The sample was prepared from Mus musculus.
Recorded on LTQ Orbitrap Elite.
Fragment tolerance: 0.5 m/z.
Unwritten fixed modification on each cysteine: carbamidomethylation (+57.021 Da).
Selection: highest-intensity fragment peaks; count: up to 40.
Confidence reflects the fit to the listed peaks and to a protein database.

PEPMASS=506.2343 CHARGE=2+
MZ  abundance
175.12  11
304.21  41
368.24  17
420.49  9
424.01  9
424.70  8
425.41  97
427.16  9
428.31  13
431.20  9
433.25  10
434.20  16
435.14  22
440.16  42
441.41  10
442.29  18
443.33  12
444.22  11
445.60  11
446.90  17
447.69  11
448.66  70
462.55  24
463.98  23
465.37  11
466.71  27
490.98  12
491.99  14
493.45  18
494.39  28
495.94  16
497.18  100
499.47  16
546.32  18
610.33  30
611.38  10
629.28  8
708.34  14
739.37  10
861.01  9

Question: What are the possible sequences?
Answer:
  RQT[+79.9663]IEER, 99%

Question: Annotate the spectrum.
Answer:
175.12 → y1
304.21 → y2
433.25 → y3
546.32 → y4
428.31 → y6²⁺
708.34 → b5
629.28 → y5-H3PO4
368.24 → b3-H3PO4
610.33 → b5-H3PO4
739.37 → b6-H3PO4
497.18 → precursor-H2O²⁺
611.38 → b5-H3PO4+i